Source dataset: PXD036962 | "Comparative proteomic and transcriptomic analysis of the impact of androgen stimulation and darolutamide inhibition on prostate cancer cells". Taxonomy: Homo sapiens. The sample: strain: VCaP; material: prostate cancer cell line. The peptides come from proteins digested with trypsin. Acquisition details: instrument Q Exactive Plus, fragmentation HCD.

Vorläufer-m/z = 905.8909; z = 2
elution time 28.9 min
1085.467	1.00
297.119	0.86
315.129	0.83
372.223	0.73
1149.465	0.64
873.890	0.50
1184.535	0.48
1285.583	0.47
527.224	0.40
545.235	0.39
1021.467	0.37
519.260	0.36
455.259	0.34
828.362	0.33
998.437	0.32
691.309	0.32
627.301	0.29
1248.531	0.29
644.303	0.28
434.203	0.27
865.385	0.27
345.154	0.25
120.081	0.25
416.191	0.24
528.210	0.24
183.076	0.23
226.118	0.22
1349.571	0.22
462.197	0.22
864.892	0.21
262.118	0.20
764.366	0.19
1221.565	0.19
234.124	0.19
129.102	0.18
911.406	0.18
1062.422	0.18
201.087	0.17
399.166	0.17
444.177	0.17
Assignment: EANFTVSSM[Oxidation]HGDM[Oxidation]PQK 0.99
Mods: oxidation on M9 and oxidation on M13
Chemical formula: C74H115N21O28S2
Error: +0.6 ppm
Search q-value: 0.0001
Species: Homo sapiens
Measured neutral mass: 1809.767 Da
Order not fixed by the main ion series: E1-A2, S8-M9, G11-D12, P14-K16
Fragment assignments:
m/z 372.223: y3
m/z 519.260: y4
m/z 691.309: y6
m/z 828.362: y7
m/z 1062.422: y9
m/z 1149.465: y10
m/z 1248.531: y11
m/z 1349.571: y12
m/z 201.087: b2
m/z 315.129: b3
m/z 462.197: b4
m/z 129.102: y1-18
m/z 455.259: y4-64
m/z 764.366: y7-64
m/z 911.406: y8-64
m/z 998.437: y9-64
m/z 1085.467: y10-64
m/z 1184.535: y11-64
m/z 1285.583: y12-64
m/z 183.076: b2-18
m/z 297.119: b3-18
m/z 545.235: b5-18
m/z 644.303: b6-18
m/z 434.203: a4
m/z 873.890: prec-64^2
m/z 226.118: int. PQ
m/z 234.124: int. NF-28
m/z 262.118: int. NF
m/z 120.081: imm(F)